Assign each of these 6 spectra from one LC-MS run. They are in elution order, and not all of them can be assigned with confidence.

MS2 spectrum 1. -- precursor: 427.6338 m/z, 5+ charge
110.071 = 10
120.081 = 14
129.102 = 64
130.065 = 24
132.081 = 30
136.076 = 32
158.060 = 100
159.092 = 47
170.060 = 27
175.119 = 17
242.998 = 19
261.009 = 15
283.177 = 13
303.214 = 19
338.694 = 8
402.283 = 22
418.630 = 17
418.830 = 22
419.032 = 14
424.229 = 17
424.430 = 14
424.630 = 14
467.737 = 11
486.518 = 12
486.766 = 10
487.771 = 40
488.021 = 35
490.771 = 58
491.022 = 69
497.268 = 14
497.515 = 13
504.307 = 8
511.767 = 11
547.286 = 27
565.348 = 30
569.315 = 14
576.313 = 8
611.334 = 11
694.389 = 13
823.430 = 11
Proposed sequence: WGGKKENLKAAQEEYVKR
How sure: 0.99
Marked peaks:
136.076  Y immonium
159.092  W immonium
175.119  y1+
283.177  y4++
303.214  y2+
338.694  y5-H2O++
402.283  y3+
424.229  precursor-NH3^5
424.430  precursor-NH3^5 13C
424.630  precursor-NH3^5 13C2
467.737  y7-NH3++
511.767  y8++
547.286  y9++
565.348  y4+
569.315  y14+++
611.334  y10++
694.389  y5+
823.430  y6+

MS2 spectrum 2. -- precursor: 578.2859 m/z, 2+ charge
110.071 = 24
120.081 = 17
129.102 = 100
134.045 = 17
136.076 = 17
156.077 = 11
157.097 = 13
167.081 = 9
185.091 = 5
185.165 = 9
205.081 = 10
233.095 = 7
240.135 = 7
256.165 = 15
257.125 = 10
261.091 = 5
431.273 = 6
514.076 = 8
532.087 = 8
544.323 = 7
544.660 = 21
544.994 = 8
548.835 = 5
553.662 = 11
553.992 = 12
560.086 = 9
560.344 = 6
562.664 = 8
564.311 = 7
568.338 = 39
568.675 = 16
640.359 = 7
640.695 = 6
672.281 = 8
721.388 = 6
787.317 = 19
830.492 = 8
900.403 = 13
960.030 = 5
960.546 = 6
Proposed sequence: GVVLDSGDGVTH
How sure: 0.90
Marked peaks:
110.071  H immonium
129.102  a2+
156.077  y1+
157.097  b2+
256.165  b3+
257.125  y2+
787.317  y8+
900.403  y9+

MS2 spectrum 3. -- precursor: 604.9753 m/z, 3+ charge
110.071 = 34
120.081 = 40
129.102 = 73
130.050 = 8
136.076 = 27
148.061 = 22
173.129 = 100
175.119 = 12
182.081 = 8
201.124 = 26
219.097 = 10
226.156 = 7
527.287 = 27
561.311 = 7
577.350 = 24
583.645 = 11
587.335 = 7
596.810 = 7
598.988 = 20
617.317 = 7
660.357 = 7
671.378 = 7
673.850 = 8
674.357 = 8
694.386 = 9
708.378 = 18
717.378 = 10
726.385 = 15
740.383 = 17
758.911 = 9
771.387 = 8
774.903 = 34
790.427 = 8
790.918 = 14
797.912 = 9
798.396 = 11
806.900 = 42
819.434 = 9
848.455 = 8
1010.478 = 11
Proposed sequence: TVAAVFRGRM[Oxidation]SMKEVD
How sure: 0.75
Not ruled out: TVAAVFRGRMSM[Oxidation]KEVD (confidence 0.15)
The doubt is over which residue is modified.
Marked peaks for the leading candidate:
120.081  F immonium
173.129  a2+
201.124  b2+
583.645  precursor-CH4SO+++
596.810  b11++
717.378  b13-H2O++
726.385  b13++
771.387  y13++
774.903  y14-CH4SO++
790.918  b14++
798.396  y14-NH3++
806.900  y14++

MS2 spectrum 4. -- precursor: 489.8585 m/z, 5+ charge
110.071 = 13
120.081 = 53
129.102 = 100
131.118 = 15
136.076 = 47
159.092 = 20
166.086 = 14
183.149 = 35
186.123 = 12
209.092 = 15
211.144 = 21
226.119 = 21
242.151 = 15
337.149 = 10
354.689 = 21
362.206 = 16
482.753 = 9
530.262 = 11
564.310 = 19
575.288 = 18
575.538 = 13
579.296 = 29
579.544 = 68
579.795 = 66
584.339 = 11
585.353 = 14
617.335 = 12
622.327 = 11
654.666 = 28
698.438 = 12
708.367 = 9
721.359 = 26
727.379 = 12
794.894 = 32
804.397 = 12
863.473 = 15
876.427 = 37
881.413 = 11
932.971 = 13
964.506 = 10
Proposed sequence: IQNKPLYFADRLYDSMKGKGT
How sure: 0.90
Marked peaks:
120.081  F immonium
136.076  Y immonium
242.151  b2+
354.689  y7++
362.206  y4+
530.262  y14+++
564.310  b5-NH3+
654.666  y17+++
708.367  y7+
721.359  y13++
794.894  y14++
876.427  y15++
932.971  y16++

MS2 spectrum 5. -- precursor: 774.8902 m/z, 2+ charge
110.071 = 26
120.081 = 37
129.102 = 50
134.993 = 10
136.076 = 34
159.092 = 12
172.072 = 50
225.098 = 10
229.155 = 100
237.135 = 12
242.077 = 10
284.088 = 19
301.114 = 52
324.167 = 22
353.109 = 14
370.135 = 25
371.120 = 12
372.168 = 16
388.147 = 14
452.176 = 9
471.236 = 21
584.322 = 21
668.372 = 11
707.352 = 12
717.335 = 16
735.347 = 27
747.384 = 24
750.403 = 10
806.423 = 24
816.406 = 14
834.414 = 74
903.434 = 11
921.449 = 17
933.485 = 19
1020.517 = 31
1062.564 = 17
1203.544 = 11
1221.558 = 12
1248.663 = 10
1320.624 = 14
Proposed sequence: NGESVSYLFSHVPL
How sure: 0.90
Marked peaks:
110.071  H immonium
120.081  F immonium
136.076  Y immonium
172.072  b2+
225.098  internal SH
229.155  y2+
237.135  internal HV
284.088  b3-NH3+
301.114  b3+
324.167  internal SHV
370.135  b4-H2O+
371.120  b4-NH3+
372.168  internal FSH
388.147  b4+
471.236  internal FSHV
1062.564  y9+
1203.544  b11-H2O+
1221.558  b11+
1248.663  y11+
1320.624  b12+

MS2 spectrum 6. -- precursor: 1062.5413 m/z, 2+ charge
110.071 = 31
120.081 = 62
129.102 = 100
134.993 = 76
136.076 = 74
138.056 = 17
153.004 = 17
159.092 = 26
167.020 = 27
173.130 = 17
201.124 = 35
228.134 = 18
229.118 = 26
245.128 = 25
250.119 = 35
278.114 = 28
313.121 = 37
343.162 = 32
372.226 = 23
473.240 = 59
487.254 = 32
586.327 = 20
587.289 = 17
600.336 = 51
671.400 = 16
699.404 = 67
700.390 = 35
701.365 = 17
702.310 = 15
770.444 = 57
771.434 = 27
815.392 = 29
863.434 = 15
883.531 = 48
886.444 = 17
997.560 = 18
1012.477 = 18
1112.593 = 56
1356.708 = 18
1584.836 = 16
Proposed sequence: SGKVDIVAINDPFIDLNYM
How sure: 0.99
Marked peaks:
120.081  F immonium
136.076  Y immonium
201.124  internal DI-CO
228.134  internal IN
229.118  internal DI
245.128  internal PF
250.119  internal NY-CO
278.114  internal NY
313.121  y2+
343.162  internal IND
372.226  b4+
473.240  internal DPFI
487.254  b5+
586.327  internal PFIDL
600.336  b6+
699.404  b7+
770.444  b8+
883.531  b9+
997.560  b10+
1012.477  y8+
1112.593  b11+
1356.708  b13+
1584.836  b15+

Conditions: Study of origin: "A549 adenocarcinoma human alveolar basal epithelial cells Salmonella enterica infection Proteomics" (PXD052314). Species listed for the study: Escherichia coli and Homo sapiens. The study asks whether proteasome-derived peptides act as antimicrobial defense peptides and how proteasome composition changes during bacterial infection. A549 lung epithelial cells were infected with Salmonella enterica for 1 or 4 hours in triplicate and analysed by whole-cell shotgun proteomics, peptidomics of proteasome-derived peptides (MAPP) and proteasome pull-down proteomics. Sample details: strain: A549; material: cells. The workflow contained no protease digestion step. Precursors were fragmented using HCD; instrument: Orbitrap Exploris 480.